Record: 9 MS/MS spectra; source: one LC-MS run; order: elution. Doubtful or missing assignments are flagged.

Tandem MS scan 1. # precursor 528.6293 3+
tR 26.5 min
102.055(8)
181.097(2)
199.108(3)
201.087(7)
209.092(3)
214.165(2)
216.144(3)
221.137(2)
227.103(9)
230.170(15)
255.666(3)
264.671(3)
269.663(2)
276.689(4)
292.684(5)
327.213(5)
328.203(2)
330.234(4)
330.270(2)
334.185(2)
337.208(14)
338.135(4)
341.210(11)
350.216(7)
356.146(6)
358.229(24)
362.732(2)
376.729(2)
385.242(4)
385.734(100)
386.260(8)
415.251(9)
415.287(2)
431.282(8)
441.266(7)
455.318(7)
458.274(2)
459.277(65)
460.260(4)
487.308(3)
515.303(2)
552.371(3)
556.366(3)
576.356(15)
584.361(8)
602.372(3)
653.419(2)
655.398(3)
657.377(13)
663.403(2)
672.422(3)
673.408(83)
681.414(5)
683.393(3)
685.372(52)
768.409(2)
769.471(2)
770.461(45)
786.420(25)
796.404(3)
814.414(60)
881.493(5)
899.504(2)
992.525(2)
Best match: [+229.1629]-QTPEEPPK[+229.1629]EA
Posterior probability: 99%
Chemical formula: C64[13C]8H116N14[15N]2O23
Order taken from the database: P3-E4, E9-A10
Matched peaks:
102.055(8) = imm(E)
181.097(2) = int. TP-H2O
199.108(3) = int. TP
201.087(7) = y2-H2O
209.092(3) = int. PE-H2O
214.165(2) = unknown
216.144(3) = unknown
221.137(2) = unknown
227.103(9) = int. PE
230.170(15) = cleaved tag
255.666(3) = unknown
264.671(3) = unknown
269.663(2) = unknown
276.689(4) = unknown
292.684(5) = unknown
327.213(5) = unknown
328.203(2) = y4-H2O++
330.234(4) = a1
330.270(2) = unknown
334.185(2) = unknown
337.208(14) = y4++
338.135(4) = int. PEE-H2O
341.210(11) = unknown
350.216(7) = unknown
356.146(6) = int. PEE
358.229(24) = b1
362.732(2) = unknown
376.729(2) = y5-H2O++
385.242(4) = unknown
385.734(100) = y5++
386.260(8) = unknown
415.251(9) = unknown
415.287(2) = unknown
431.282(8) = a2
441.266(7) = b2-H2O
455.318(7) = int. PK[+229.1629]
458.274(2) = unknown
459.277(65) = b2
460.260(4) = unknown
487.308(3) = int. K[+229.1629]E
515.303(2) = unknown
552.371(3) = int. PPK[+229.1629]
556.366(3) = unknown
576.356(15) = y3
584.361(8) = int. PK[+229.1629]E
602.372(3) = unknown
653.419(2) = unknown
655.398(3) = y4-H2O
657.377(13) = a4
663.403(2) = unknown
672.422(3) = unknown
673.408(83) = y4
681.414(5) = int. EPPK[+229.1629]
683.393(3) = b8++
685.372(52) = b4
768.409(2) = unknown
769.471(2) = unknown
770.461(45) = y5
786.420(25) = a5
796.404(3) = b5-H2O
814.414(60) = b5
881.493(5) = y6-H2O
899.504(2) = y6
992.525(2) = unknown

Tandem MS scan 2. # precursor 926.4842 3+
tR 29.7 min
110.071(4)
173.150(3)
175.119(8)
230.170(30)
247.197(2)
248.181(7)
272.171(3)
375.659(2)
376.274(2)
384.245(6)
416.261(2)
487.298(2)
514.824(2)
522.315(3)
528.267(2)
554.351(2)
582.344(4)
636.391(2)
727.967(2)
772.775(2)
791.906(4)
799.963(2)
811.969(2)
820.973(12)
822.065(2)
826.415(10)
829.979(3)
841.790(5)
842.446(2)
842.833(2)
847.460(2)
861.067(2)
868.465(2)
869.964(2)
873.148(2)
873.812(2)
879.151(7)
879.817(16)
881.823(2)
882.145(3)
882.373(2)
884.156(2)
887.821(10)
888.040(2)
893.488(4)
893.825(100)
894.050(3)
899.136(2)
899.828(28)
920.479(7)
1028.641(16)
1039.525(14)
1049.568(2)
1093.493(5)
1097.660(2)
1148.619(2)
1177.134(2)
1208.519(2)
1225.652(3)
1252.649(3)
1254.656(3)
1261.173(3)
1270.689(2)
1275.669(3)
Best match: [+229.1629]-PGPTPSGTN[+0.9840]VGS[+79.9663]SGRSPSK[+229.1629]AVAAR
Posterior probability: 90%
Chemical formula: C108[13C]8H196N33[15N]2O41P
Order taken from the database: P1-G2, P3-T4, P5-N9, V10-G14, R15-S16, P17-K19, V21-A23
Matched peaks:
110.071(4) = unknown
173.150(3) = unknown
175.119(8) = y1
230.170(30) = cleaved tag
247.197(2) = unknown
248.181(7) = unknown
272.171(3) = unknown
375.659(2) = unknown
376.274(2) = unknown
384.245(6) = b2
416.261(2) = y4
487.298(2) = y5
514.824(2) = y8++
522.315(3) = unknown
528.267(2) = unknown
554.351(2) = a4
582.344(4) = b4
636.391(2) = y10++
727.967(2) = unknown
772.775(2) = unknown
791.906(4) = unknown
799.963(2) = unknown
811.969(2) = unknown
820.973(12) = y15-H3PO4++
822.065(2) = unknown
826.415(10) = b16-H3PO4++
829.979(3) = unknown
841.790(5) = unknown
842.446(2) = unknown
842.833(2) = unknown
847.460(2) = unknown
861.067(2) = unknown
868.465(2) = unknown
869.964(2) = y15++
873.148(2) = unknown
873.812(2) = unknown
879.151(7) = unknown
879.817(16) = unknown
881.823(2) = unknown
882.145(3) = unknown
882.373(2) = unknown
884.156(2) = unknown
887.821(10) = unknown
888.040(2) = unknown
893.488(4) = unknown
893.825(100) = precursor-H3PO4+++
894.050(3) = unknown
899.136(2) = unknown
899.828(28) = unknown
920.479(7) = precursor-H2O+++
1028.641(16) = y8
1039.525(14) = b9
1049.568(2) = y20-H3PO4++
1093.493(5) = unknown
1097.660(2) = y9-H2O
1148.619(2) = y22-H3PO4++
1177.134(2) = y23-H3PO4++
1208.519(2) = unknown
1225.652(3) = unknown
1252.649(3) = unknown
1254.656(3) = unknown
1261.173(3) = unknown
1270.689(2) = unknown
1275.669(3) = unknown

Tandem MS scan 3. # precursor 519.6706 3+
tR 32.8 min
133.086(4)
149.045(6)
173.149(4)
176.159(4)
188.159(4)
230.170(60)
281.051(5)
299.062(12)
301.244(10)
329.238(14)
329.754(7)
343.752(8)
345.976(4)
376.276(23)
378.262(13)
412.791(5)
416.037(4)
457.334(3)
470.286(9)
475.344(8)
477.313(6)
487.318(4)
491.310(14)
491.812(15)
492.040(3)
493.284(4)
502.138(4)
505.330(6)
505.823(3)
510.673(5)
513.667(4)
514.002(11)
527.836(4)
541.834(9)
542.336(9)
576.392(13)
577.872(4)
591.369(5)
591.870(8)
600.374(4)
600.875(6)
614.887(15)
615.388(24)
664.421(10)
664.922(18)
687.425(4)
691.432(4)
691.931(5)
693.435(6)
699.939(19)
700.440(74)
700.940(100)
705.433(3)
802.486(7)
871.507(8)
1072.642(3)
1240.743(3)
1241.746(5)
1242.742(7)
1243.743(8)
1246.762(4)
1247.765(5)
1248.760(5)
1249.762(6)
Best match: [+229.1629]-VK[+229.1629]S[-18.0106]PETVK[+229.1629]
Posterior probability: 90%
Chemical formula: C63[13C]12H128N13[15N]3O18
Order taken from the database: none
Matched peaks:
133.086(4) = unknown
149.045(6) = unknown
173.149(4) = unknown
176.159(4) = unknown
188.159(4) = unknown
230.170(60) = cleaved tag
281.051(5) = unknown
299.062(12) = unknown
301.244(10) = a1
329.238(14) = b1
329.754(7) = unknown
343.752(8) = b2++
345.976(4) = unknown
376.276(23) = y1
378.262(13) = b3++
412.791(5) = unknown
416.037(4) = unknown
457.334(3) = y2-H2O
470.286(9) = unknown
475.344(8) = y2
477.313(6) = unknown
487.318(4) = unknown
491.310(14) = b5++
491.812(15) = b5++ 13C
492.040(3) = unknown
493.284(4) = unknown
502.138(4) = unknown
505.330(6) = unknown
505.823(3) = unknown
510.673(5) = unknown
513.667(4) = precursor-H2O+++
514.002(11) = unknown
527.836(4) = unknown
541.834(9) = b6++
542.336(9) = b6++ 13C
576.392(13) = y3
577.872(4) = unknown
591.369(5) = b7++
591.870(8) = unknown
600.374(4) = unknown
600.875(6) = unknown
614.887(15) = y7++
615.388(24) = unknown
664.421(10) = unknown
664.922(18) = unknown
687.425(4) = y4-H2O
691.432(4) = unknown
691.931(5) = unknown
693.435(6) = unknown
699.939(19) = unknown
700.440(74) = unknown
700.940(100) = unknown
705.433(3) = y4
802.486(7) = y5
871.507(8) = y6
1072.642(3) = unknown
1240.743(3) = unknown
1241.746(5) = unknown
1242.742(7) = unknown
1243.743(8) = unknown
1246.762(4) = unknown
1247.765(5) = unknown
1248.760(5) = unknown
1249.762(6) = unknown

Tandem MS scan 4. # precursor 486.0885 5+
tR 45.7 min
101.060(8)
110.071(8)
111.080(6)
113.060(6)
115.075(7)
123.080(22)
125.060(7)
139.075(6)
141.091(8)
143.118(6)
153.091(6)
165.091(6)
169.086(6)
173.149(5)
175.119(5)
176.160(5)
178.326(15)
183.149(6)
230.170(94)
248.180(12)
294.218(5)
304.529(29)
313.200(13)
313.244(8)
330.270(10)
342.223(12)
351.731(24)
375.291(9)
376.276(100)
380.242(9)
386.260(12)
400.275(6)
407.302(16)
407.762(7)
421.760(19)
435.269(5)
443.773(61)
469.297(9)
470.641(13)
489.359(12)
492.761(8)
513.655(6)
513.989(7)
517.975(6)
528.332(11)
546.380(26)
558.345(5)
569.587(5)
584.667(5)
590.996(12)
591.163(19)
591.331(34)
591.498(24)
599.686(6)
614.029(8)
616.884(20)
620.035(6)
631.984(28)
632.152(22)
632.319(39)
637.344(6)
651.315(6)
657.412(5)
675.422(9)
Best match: [+229.1629]-K[+229.1629]DTT[+79.9663]PIK[+229.1629]Q[+0.9840]AEGIK[+229.1629]
Posterior probability: 40%
Alternatives: [+229.1629]-K[+229.1629]DTT[+79.9663]PIK[+229.1629]QAEGIK[+229.1629] at M+1 40%; [+229.1629]-K[+229.1629]DT[+79.9663]TPIK[+229.1629]QAEGIK[+229.1629] at M+1 5%
Matched peaks, taking the likeliest candidate:
101.060(8) = unknown
110.071(8) = unknown
111.080(6) = unknown
113.060(6) = unknown
115.075(7) = unknown
123.080(22) = unknown
125.060(7) = unknown
139.075(6) = unknown
141.091(8) = unknown
143.118(6) = unknown
153.091(6) = unknown
165.091(6) = unknown
169.086(6) = unknown
173.149(5) = unknown
175.119(5) = unknown
176.160(5) = unknown
178.326(15) = unknown
183.149(6) = unknown
230.170(94) = cleaved tag
248.180(12) = unknown
294.218(5) = b1++
304.529(29) = unknown
313.200(13) = unknown
313.244(8) = unknown
330.270(10) = unknown
342.223(12) = unknown
351.731(24) = b2++
375.291(9) = unknown
376.276(100) = y1
380.242(9) = unknown
386.260(12) = unknown
400.275(6) = unknown
407.302(16) = unknown
407.762(7) = unknown
421.760(19) = unknown
435.269(5) = unknown
443.773(61) = b4-H3PO4++
469.297(9) = unknown
470.641(13) = unknown
489.359(12) = y2
492.761(8) = b4++
513.655(6) = unknown
513.989(7) = unknown
517.975(6) = b7+++
528.332(11) = unknown
546.380(26) = y3
558.345(5) = int. K[+229.1629]Q[+0.9840]A
569.587(5) = unknown
584.667(5) = b9+++
590.996(12) = unknown
591.163(19) = unknown
591.331(34) = unknown
591.498(24) = unknown
599.686(6) = unknown
614.029(8) = unknown
616.884(20) = y7++
620.035(6) = unknown
631.984(28) = unknown
632.152(22) = unknown
632.319(39) = unknown
637.344(6) = unknown
651.315(6) = unknown
657.412(5) = y4-H2O
675.422(9) = y4

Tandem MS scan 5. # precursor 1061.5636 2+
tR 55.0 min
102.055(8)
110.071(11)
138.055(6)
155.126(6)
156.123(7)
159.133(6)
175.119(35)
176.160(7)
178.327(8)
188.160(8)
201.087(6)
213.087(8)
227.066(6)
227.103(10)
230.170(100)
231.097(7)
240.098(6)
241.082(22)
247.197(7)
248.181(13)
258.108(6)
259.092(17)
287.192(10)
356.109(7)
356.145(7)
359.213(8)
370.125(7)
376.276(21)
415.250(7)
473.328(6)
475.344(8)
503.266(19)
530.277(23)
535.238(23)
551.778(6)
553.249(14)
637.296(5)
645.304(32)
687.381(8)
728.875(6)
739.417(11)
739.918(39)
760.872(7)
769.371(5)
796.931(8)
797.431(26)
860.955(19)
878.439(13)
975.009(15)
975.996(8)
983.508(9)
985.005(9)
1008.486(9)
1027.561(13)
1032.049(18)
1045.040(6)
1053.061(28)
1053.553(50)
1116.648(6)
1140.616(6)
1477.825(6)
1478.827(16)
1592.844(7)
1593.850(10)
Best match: [+229.1629]-GQDDLK[+229.1629]EQLAM[+31.9898]VER
Posterior probability: 85%
Chemical formula: C83[13C]8H154N22[15N]2O31S
Order taken from the database: L5-E7, Q8-L9, A10-E13
Matched peaks:
102.055(8) = imm(E)
110.071(11) = unknown
138.055(6) = unknown
155.126(6) = unknown
156.123(7) = unknown
159.133(6) = unknown
175.119(35) = y1
176.160(7) = unknown
178.327(8) = unknown
188.160(8) = unknown
201.087(6) = unknown
213.087(8) = unknown
227.066(6) = unknown
227.103(10) = unknown
230.170(100) = cleaved tag
231.097(7) = unknown
240.098(6) = unknown
241.082(22) = unknown
247.197(7) = unknown
248.181(13) = unknown
258.108(6) = unknown
259.092(17) = unknown
287.192(10) = b1
356.109(7) = unknown
356.145(7) = unknown
359.213(8) = unknown
370.125(7) = unknown
376.276(21) = unknown
415.250(7) = b2
473.328(6) = unknown
475.344(8) = unknown
503.266(19) = unknown
530.277(23) = b3
535.238(23) = unknown
551.778(6) = unknown
553.249(14) = unknown
637.296(5) = y5
645.304(32) = b4
687.381(8) = unknown
728.875(6) = unknown
739.417(11) = y10++
739.918(39) = unknown
760.872(7) = unknown
769.371(5) = unknown
796.931(8) = y11++
797.431(26) = unknown
860.955(19) = unknown
878.439(13) = y7
975.009(15) = unknown
975.996(8) = unknown
983.508(9) = unknown
985.005(9) = unknown
1008.486(9) = unknown
1027.561(13) = unknown
1032.049(18) = unknown
1045.040(6) = unknown
1053.061(28) = unknown
1053.553(50) = unknown
1116.648(6) = unknown
1140.616(6) = unknown
1477.825(6) = y10
1478.827(16) = unknown
1592.844(7) = y11
1593.850(10) = y11 13C

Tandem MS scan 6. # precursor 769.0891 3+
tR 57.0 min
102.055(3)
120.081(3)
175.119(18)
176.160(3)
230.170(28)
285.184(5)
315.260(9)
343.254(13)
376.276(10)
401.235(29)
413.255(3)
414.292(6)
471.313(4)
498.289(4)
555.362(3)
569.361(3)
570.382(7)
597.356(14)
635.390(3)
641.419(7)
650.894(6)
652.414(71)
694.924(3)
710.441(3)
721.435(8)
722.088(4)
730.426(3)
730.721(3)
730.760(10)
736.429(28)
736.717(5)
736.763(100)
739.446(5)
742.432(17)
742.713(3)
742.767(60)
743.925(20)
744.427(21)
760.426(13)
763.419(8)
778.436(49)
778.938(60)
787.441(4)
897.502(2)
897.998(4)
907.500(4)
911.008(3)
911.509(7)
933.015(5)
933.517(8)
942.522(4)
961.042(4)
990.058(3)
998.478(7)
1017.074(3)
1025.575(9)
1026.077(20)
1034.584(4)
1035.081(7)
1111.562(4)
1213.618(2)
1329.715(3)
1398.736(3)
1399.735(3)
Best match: [+229.1629]-IAGVATTTSLRADS[+79.9663]PPAVIR
Posterior probability: 95%
Chemical formula: C94[13C]4H171N27[15N]O33P
Order taken from the database: T6-R11, A12-D13, P16-I19
Matched peaks:
102.055(3) = unknown
120.081(3) = unknown
175.119(18) = y1
176.160(3) = unknown
230.170(28) = cleaved tag
285.184(5) = unknown
315.260(9) = a1
343.254(13) = b1
376.276(10) = unknown
401.235(29) = unknown
413.255(3) = unknown
414.292(6) = b2
471.313(4) = b3
498.289(4) = unknown
555.362(3) = y5
569.361(3) = unknown
570.382(7) = b4
597.356(14) = unknown
635.390(3) = y6-NH3
641.419(7) = b5
650.894(6) = b11++
652.414(71) = y6
694.924(3) = unknown
710.441(3) = unknown
721.435(8) = y7-H3PO4
722.088(4) = unknown
730.426(3) = unknown
730.721(3) = unknown
730.760(10) = unknown
736.429(28) = precursor-H3PO4+++
736.717(5) = unknown
736.763(100) = unknown
739.446(5) = unknown
742.432(17) = unknown
742.713(3) = unknown
742.767(60) = unknown
743.925(20) = b13++
744.427(21) = b13++ 13C
760.426(13) = unknown
763.419(8) = precursor-NH3+++
778.436(49) = b14-H3PO4++
778.938(60) = b14-H3PO4++ 13C
787.441(4) = unknown
897.502(2) = y18-H3PO4++
897.998(4) = y18-H3PO4++ 13C
907.500(4) = y9-H3PO4
911.008(3) = b17-H3PO4++
911.509(7) = unknown
933.015(5) = y19-H3PO4++
933.517(8) = y19-H3PO4++ 13C
942.522(4) = unknown
961.042(4) = unknown
990.058(3) = unknown
998.478(7) = unknown
1017.074(3) = unknown
1025.575(9) = unknown
1026.077(20) = unknown
1034.584(4) = unknown
1035.081(7) = unknown
1111.562(4) = unknown
1213.618(2) = unknown
1329.715(3) = unknown
1398.736(3) = unknown
1399.735(3) = unknown

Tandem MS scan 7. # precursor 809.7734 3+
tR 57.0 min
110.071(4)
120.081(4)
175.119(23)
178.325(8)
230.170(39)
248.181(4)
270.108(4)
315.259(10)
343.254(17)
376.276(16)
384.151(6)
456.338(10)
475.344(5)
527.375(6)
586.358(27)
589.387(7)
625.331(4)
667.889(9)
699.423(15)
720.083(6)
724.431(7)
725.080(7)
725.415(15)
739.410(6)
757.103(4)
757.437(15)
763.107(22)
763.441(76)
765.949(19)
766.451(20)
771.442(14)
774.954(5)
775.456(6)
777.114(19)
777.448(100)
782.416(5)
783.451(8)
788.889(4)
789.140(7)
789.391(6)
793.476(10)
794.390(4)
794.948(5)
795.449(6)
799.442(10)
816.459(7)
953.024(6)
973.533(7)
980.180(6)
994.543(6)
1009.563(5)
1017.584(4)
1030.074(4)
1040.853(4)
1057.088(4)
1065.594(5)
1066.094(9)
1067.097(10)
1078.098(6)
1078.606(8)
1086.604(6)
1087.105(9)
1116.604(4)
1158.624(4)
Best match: [+229.1629]-ILAGDK[+229.1629]N[+0.9840]Y[+79.9663]ITPEELRR
Posterior probability: 65%
Alternatives: [+229.1629]-ILAGDK[+229.1629]NYIT[+79.9663]PEELRR at M+1 10%
Matched peaks, taking the likeliest candidate:
110.071(4) = unknown
120.081(4) = unknown
175.119(23) = y1
178.325(8) = unknown
230.170(39) = cleaved tag
248.181(4) = unknown
270.108(4) = unknown
315.259(10) = a1
343.254(17) = b1
376.276(16) = unknown
384.151(6) = unknown
456.338(10) = b2
475.344(5) = unknown
527.375(6) = b3
586.358(27) = b7++
589.387(7) = unknown
625.331(4) = unknown
667.889(9) = unknown
699.423(15) = b5
720.083(6) = unknown
724.431(7) = unknown
725.080(7) = unknown
725.415(15) = unknown
739.410(6) = unknown
757.103(4) = unknown
757.437(15) = unknown
763.107(22) = unknown
763.441(76) = unknown
765.949(19) = unknown
766.451(20) = unknown
771.442(14) = unknown
774.954(5) = unknown
775.456(6) = unknown
777.114(19) = precursor-H3PO4+++
777.448(100) = unknown
782.416(5) = y6-NH3
783.451(8) = unknown
788.889(4) = unknown
789.140(7) = unknown
789.391(6) = unknown
793.476(10) = unknown
794.390(4) = unknown
794.948(5) = unknown
795.449(6) = unknown
799.442(10) = y6
816.459(7) = unknown
953.024(6) = unknown
973.533(7) = unknown
980.180(6) = unknown
994.543(6) = unknown
1009.563(5) = unknown
1017.584(4) = unknown
1030.074(4) = unknown
1040.853(4) = unknown
1057.088(4) = unknown
1065.594(5) = unknown
1066.094(9) = unknown
1067.097(10) = unknown
1078.098(6) = unknown
1078.606(8) = unknown
1086.604(6) = unknown
1087.105(9) = unknown
1116.604(4) = unknown
1158.624(4) = unknown

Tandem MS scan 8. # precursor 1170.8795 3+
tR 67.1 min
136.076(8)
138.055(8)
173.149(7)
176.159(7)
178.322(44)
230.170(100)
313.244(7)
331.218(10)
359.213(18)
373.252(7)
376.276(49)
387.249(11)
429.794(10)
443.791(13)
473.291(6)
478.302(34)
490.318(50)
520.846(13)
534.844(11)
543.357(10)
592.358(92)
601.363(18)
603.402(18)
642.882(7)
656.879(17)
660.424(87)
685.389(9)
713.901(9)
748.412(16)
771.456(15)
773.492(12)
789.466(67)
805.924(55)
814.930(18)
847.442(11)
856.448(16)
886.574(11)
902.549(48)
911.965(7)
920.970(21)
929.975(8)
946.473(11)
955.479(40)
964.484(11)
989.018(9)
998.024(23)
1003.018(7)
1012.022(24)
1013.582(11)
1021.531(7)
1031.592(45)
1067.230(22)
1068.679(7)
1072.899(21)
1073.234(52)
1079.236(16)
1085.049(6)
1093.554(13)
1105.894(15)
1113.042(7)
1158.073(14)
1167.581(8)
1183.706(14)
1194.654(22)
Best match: [+229.1629]-EGK[+229.1629]LS[+79.9663]LDEGGSDT[+79.9663]ES[+79.9663]LYEIEGLNK[+229.1629]
Posterior probability: 65%
Alternatives: [+229.1629]-EGK[+229.1629]LS[+79.9663]LDEGGS[+79.9663]DTES[+79.9663]LYEIEGLNK[+229.1629] 10%; [+229.1629]-EGK[+229.1629]LS[+79.9663]LDEGGSDTES[+79.9663]LY[+79.9663]EIEGLNK[+229.1629] 10%; [+229.1629]-EGK[+229.1629]LS[+79.9663]LDEGGS[+79.9663]DT[+79.9663]ESLYEIEGLNK[+229.1629] 5%
The peaks do not settle the modification site.
Matched peaks, taking the likeliest candidate:
136.076(8) = imm(Y)
138.055(8) = unknown
173.149(7) = unknown
176.159(7) = unknown
178.322(44) = unknown
230.170(100) = cleaved tag
313.244(7) = unknown
331.218(10) = a1
359.213(18) = b1
373.252(7) = unknown
376.276(49) = y1
387.249(11) = b3++
429.794(10) = unknown
443.791(13) = b4++
473.291(6) = y2-NH3
478.302(34) = b5-H3PO4++
490.318(50) = y2
520.846(13) = unknown
534.844(11) = b6-H3PO4++
543.357(10) = unknown
592.358(92) = b7-H3PO4++
601.363(18) = unknown
603.402(18) = y3
642.882(7) = unknown
656.879(17) = b8-H3PO4++
660.424(87) = y4
685.389(9) = b9-H3PO4++
713.901(9) = b10-H3PO4++
748.412(16) = unknown
771.456(15) = y5-H2O
773.492(12) = b3
789.466(67) = y5
805.924(55) = unknown
814.930(18) = b12-H3PO4++
847.442(11) = unknown
856.448(16) = unknown
886.574(11) = b4
902.549(48) = y6
911.965(7) = unknown
920.970(21) = unknown
929.975(8) = unknown
946.473(11) = unknown
955.479(40) = unknown
964.484(11) = unknown
989.018(9) = unknown
998.024(23) = unknown
1003.018(7) = unknown
1012.022(24) = unknown
1013.582(11) = y7-H2O
1021.531(7) = unknown
1031.592(45) = y7
1067.230(22) = unknown
1068.679(7) = b6-H3PO4
1072.899(21) = unknown
1073.234(52) = unknown
1079.236(16) = unknown
1085.049(6) = unknown
1093.554(13) = unknown
1105.894(15) = unknown
1113.042(7) = unknown
1158.073(14) = unknown
1167.581(8) = unknown
1183.706(14) = b7-H3PO4
1194.654(22) = y8

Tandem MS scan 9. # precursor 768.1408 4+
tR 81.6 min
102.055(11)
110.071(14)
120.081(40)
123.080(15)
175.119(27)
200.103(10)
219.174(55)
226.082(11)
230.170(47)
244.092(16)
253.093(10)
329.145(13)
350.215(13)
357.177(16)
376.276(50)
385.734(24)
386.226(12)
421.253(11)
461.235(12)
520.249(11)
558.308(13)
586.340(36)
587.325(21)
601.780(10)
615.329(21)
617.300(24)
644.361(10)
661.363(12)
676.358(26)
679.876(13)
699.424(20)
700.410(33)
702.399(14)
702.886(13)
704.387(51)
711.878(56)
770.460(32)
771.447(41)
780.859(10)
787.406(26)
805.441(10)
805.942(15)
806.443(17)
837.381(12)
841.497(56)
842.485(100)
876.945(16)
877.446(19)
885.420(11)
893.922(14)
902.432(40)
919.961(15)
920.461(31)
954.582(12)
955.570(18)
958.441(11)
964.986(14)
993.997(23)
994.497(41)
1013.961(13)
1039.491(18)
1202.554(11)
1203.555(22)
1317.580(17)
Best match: [+229.1629]-VEQIAAIAQELNELDYHDAVNVNDR at M+1
Posterior probability: 80%
Alternatives: [+229.1629]-VEQIAAIAQ[+0.9840]ELNELDYHDAVNVNDR 10%
Matched peaks, taking the likeliest candidate:
102.055(11) = imm(E)
110.071(14) = imm(H)
120.081(40) = unknown
123.080(15) = unknown
175.119(27) = y1
200.103(10) = unknown
219.174(55) = unknown
226.082(11) = unknown
230.170(47) = cleaved tag
244.092(16) = unknown
253.093(10) = unknown
329.145(13) = int. AQE
350.215(13) = unknown
357.177(16) = int. ELN
376.276(50) = unknown
385.734(24) = unknown
386.226(12) = unknown
421.253(11) = unknown
461.235(12) = unknown
520.249(11) = y9++
558.308(13) = unknown
586.340(36) = b3
587.325(21) = unknown
601.780(10) = y10++
615.329(21) = unknown
617.300(24) = y5
644.361(10) = unknown
661.363(12) = unknown
676.358(26) = unknown
679.876(13) = unknown
699.424(20) = b4
700.410(33) = unknown
702.399(14) = unknown
702.886(13) = unknown
704.387(51) = unknown
711.878(56) = unknown
770.460(32) = b5
771.447(41) = unknown
780.859(10) = unknown
787.406(26) = y7
805.441(10) = unknown
805.942(15) = unknown
806.443(17) = unknown
837.381(12) = y14++
841.497(56) = b6
842.485(100) = unknown
876.945(16) = unknown
877.446(19) = unknown
885.420(11) = unknown
893.922(14) = y15++
902.432(40) = y8
919.961(15) = unknown
920.461(31) = unknown
954.582(12) = b7
955.570(18) = unknown
958.441(11) = y16++
964.986(14) = unknown
993.997(23) = unknown
994.497(41) = unknown
1013.961(13) = y17-NH3++
1039.491(18) = y9
1202.554(11) = y10
1203.555(22) = y10 13C
1317.580(17) = y11

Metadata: Derived from Mus musculus. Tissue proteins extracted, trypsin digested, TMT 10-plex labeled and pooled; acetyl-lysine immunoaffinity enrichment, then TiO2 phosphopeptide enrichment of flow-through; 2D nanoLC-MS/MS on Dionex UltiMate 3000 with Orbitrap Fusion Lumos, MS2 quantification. Sample conditions: strain: C57BL/6J; material: quadriceps muscle; extract: TiO2 phosphopeptide enrichment (acetyl-lysine flow-through); sex: male; mixed groups: young, aged, aged + Corylin, pooled reference. The protein sample was treated with trypsin for digestion. Spectra were acquired on Orbitrap Fusion Lumos.